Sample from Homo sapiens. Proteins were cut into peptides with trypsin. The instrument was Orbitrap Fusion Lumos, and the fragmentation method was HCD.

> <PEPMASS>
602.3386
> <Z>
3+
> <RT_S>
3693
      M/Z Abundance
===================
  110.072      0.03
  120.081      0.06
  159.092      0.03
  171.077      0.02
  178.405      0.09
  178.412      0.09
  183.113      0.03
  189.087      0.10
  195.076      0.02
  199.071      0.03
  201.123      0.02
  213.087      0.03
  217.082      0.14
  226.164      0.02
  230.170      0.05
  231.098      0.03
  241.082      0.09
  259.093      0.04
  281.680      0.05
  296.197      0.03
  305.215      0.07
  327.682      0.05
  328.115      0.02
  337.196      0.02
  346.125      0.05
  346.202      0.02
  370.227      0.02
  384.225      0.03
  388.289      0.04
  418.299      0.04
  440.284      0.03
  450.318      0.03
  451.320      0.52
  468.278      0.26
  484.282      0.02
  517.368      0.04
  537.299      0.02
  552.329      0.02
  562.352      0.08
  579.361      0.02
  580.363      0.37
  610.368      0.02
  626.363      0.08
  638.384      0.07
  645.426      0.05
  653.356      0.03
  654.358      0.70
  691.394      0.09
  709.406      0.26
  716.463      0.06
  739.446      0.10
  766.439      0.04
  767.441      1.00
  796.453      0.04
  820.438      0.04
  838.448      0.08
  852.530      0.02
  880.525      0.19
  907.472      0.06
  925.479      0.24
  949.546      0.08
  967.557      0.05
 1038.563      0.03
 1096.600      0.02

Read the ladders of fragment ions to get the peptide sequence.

For the precursor at m/z 602.3386 in charge state 3+, the neutral mass is 1803.994 Da.

We read the y series from the C-terminus, starting from water plus a proton (19.018):
y1 451.320: +432.302 = K(+304.21)
y2 580.363: +129.043 = E
y3 709.406: +129.043 = E
y4 838.448: +129.042 = E
y5 925.479: +87.031 = S
y6 1038.563: +113.084 = L/I
Delta (MH+ - last y): 766.44 = an unresolved gap

b ladder, starting at 1.007 for a proton, read from the N-terminus:
b1 468.278: +467.271 = Y with the terminal +304.21
b2 654.358: +186.080 = W
b3 767.441: +113.083 = L/I
b4 880.525: +113.084 = L/I
b5 967.557: +87.032 = S
b6 1096.600: +129.043 = E
Going from the last b ion to the whole peptide (MH+ minus water): 690.39 = an unresolved gap

The matched peptide is (+304.21)-YWLISEEEK(+304.21), calculated mass 1803.990 Da. The steps do not tell L from I, so the letters chosen there are not shown by the ladders.

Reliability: 99%
Interpreted peaks:
m/z 159.092: imm W
m/z 183.113: IS-H2O internal
m/z 189.087: SE-CO internal
m/z 199.071: SE-H2O internal
m/z 201.123: IS internal
m/z 217.082: SE internal
m/z 226.164: y1++
m/z 231.098: EE-CO internal
m/z 241.082: EE-H2O internal
m/z 259.093: EE internal
m/z 281.680: y2-H2O++
m/z 305.215: intact tag
m/z 328.115: SEE-H2O internal
m/z 346.125: SEE internal
m/z 346.202: y3-H2O++
m/z 440.284: a1
m/z 451.320: y1
m/z 468.278: b1
m/z 562.352: y2-H2O
m/z 580.363: y2
m/z 626.363: a2
m/z 654.358: b2
m/z 691.394: y3-H2O
m/z 709.406: y3
m/z 739.446: a3
m/z 767.441: b3
m/z 820.438: y4-H2O
m/z 838.448: y4
m/z 852.530: a4
m/z 880.525: b4
m/z 907.472: y5-H2O
m/z 925.479: y5
m/z 949.546: b5-H2O
m/z 967.557: b5
m/z 1038.563: y6
m/z 1096.600: b6